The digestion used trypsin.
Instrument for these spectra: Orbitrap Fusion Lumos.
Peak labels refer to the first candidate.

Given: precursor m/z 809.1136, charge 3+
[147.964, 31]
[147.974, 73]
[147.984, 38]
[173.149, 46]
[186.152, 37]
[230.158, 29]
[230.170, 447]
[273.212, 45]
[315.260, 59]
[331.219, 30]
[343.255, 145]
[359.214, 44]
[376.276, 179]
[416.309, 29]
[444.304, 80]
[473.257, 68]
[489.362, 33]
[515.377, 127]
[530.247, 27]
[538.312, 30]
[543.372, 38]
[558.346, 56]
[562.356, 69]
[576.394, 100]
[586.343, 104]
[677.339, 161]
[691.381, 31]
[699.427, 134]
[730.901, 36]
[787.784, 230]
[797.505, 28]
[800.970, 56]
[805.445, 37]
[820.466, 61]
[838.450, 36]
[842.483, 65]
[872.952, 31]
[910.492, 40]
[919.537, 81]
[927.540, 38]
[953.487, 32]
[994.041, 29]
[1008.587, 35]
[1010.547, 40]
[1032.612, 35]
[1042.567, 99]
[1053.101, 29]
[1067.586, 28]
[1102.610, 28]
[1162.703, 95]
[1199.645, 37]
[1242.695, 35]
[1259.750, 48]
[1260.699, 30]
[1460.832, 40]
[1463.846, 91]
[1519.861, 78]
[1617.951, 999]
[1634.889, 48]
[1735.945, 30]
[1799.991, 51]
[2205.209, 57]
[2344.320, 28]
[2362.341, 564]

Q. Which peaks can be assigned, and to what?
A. y1+ +K(tmt) at 376.276, y2+ +W at 562.356, y4+ +NE at 805.445, y5+ +K(tmt) at 1162.703, y8+ +LED at 1519.861, y9+ +D at 1634.889, y10+ +T at 1735.945, b1+ +(tmt)-L at 343.255, b2+ +T at 444.304, b3+ +V at 543.372, y6-NH3+ at 1260.699, b6-CH4SO+ at 842.483, b9-CH4SO+ at 1199.645, b12-CH4SO+ at 1799.991, a1+ at 315.260, a2+ at 416.309, a3+ at 515.377, parent-CH4SO+++ at 787.784, whole tag at 230.170

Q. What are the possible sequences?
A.
1. (tmt)-LTVM(ox)TDLEDK(tmt)NEWK(tmt) (99%)